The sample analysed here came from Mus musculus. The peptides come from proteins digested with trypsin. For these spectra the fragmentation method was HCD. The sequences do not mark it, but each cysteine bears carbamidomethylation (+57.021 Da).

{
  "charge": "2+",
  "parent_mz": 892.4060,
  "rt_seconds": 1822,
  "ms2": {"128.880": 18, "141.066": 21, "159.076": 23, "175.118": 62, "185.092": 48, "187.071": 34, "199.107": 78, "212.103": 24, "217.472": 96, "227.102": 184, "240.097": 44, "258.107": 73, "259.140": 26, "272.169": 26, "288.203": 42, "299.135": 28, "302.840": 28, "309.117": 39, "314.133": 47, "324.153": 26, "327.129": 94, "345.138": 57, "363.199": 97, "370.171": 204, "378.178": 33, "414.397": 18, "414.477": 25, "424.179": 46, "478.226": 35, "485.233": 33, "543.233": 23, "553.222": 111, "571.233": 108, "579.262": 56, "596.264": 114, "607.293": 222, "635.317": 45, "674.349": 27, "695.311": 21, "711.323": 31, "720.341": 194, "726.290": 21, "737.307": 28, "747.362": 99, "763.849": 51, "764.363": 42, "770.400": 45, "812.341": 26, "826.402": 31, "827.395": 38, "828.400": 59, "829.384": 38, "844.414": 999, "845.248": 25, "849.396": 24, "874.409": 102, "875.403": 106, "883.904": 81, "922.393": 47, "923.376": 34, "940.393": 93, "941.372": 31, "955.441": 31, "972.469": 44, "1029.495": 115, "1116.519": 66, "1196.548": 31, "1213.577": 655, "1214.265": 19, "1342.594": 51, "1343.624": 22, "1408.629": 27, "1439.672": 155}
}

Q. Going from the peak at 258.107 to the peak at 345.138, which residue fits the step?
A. Gap 87.031: serine (S), residue mass 87.032.

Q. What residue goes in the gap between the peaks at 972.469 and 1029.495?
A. The gap comes to 57.026. The residue that fits is glycine (G), residue mass 57.021.

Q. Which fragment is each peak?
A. a(2)+ (159.076); y(1)+ (175.118); int. SP (185.092); b(2)+ (187.071); int. PE-CO (199.107); int. PE (227.102); b(3)-H2O+ (240.097); b(3)+ (258.107); y(2)-NH3+ (259.140); int. SPE (314.133); int. PEP (324.153); b(4)-H2O+ (327.129); b(4)+ (345.138); y(3)+ (363.199); int. PSGQ (370.171); b(5)-H2O+ (424.179); y(4)+ (478.226); b(6)-H2O+ (553.222); b(6)+ (571.233); int. PEPSGQ (596.264); y(12)++ (607.293); y(14)++ (720.341); b(8)-H2O+ (737.307); y(7)+ (747.362); y(15)++ (763.849); b(9)+ (812.341); y(8)-H2O+ (826.402); y(8)-NH3+ (827.395); y(8)+ (844.414); b(10)-H2O+ (922.393); b(10)-NH3+ (923.376); b(10)+ (940.393); y(9)-NH3+ (955.441); y(9)+ (972.469); y(10)+ (1029.495); y(11)+ (1116.519); y(12)-NH3+ (1196.548); y(12)+ (1213.577); y(14)+ (1439.672)

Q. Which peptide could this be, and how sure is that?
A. EGASPEPSGQPPATDSTR
Confidence: 0.99
Not ruled out: none close